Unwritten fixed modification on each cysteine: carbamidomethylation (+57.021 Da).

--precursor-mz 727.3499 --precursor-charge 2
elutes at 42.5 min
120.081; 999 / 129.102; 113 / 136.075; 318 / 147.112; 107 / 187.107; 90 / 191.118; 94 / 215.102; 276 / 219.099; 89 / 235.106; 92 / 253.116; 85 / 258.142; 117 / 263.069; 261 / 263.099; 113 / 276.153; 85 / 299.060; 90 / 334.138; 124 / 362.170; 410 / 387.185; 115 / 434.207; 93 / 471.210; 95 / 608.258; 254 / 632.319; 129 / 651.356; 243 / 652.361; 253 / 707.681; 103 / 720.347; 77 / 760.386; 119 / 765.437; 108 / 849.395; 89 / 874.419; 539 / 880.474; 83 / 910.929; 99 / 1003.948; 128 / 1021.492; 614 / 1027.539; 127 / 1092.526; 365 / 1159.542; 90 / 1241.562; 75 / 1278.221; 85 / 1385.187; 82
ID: VDFAFNQNLEEK
Match probability: 99%
PTMs: none
Chemical formula: C65H96N16O22
Error: -2.2 ppm
Species: Homo sapiens
Residues the ladder does not order: V1-D2, N8-E10
Explained peaks: 120.08 (immonium F); 1021.49 (y8+); 874.42 (y7+); 362.17 (b3+); 1092.53 (y9+); 215.10 (b2+); 632.32 (y5+); 334.14 (int DFA); 760.39 (y6+); 258.14 (y2-H2O+); 387.19 (y3-H2O+); 129.10 (y1-H2O+); 263.10 (int DF); 147.11 (y1+); 235.11 (int DF-CO); 187.11 (a2+); 276.15 (y2+)

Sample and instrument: Source species: Homo sapiens. The digesting enzyme was trypsin. Fragmentation = HCD.